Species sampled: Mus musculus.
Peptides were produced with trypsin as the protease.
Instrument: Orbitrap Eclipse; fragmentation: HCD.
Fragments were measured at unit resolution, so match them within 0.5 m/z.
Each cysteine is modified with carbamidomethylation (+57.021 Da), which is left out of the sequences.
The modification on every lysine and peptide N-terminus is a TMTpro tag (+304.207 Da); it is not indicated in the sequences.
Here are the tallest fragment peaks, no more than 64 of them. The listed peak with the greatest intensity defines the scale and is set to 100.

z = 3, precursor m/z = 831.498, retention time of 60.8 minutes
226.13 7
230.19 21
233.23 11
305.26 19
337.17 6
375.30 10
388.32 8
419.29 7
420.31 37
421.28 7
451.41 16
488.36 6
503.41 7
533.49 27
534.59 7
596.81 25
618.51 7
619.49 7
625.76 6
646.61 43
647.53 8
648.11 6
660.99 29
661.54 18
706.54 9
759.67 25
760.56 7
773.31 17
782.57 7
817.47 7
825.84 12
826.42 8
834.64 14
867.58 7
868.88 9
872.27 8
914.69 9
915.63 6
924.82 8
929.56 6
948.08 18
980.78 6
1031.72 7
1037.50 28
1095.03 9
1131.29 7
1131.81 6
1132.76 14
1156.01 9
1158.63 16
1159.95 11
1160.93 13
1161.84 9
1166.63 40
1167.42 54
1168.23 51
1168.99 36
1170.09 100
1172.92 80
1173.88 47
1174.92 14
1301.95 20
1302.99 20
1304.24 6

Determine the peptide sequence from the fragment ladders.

The precursor's neutral mass is 2491.472 Da, given m/z 831.498 and charge 3+.

y ladder, starting at 19.018 for water plus a proton, read from the C-terminus:
y? 375.30: +356.28 = a stretch of undetermined residues
y? 488.36: +113.06 = L/I
y? 619.49: +131.13 = M
y? 706.54: +87.05 = S
y? 834.64: +128.10 = Q
y? 1172.92: +338.28 = a stretch of undetermined residues
y? 1301.95: +129.03 = E
Gap between the last y ion and the whole peptide (MH+): 1190.53 = a stretch of undetermined residues

b ladder as read from the N-terminus, with a proton (1.007) as the base:
b1 420.31: +419.30 = D with the terminal +304.21
b2 533.49: +113.18 = L/I
b3 646.61: +113.12 = L/I
b4 759.67: +113.06 = L/I

From b 759.67, y 1301.95 and the neutral mass: 431.87 = K(+304.21)

These singly charged ions give only part of the sequence: DLLLKE<gap 338.28>QSML<gap 356.28>. I and L are not distinguished.

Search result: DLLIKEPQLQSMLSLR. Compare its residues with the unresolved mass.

338.28: PQL, 338.195 by calculation
356.28: SLR, 356.217 by calculation
Its calculated mass is 2491.469 Da, and the precursor gives 2491.472.

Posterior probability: 99%
Peak labels: 375.30 y3+; 488.36 y4+; 619.49 y5+; 706.54 y6+; 834.64 y7+; 1172.92 y10+; 1301.95 y11+; 867.58 y12++; 980.78 y14++; 1037.50 y15++; 420.31 b1+; 533.49 b2+; 646.61 b3+; 759.67 b4+; 596.81 b5++; 660.99 b6++; 1159.95 b15++; 1302.99 b6-H2O+; 618.51 a3+; 825.84 precursor-H2O+++; 421.28 b1+ isotope; 534.59 b2+ isotope; 647.53 b3+ isotope; 760.56 b4+ isotope; 1173.88 y10+ isotope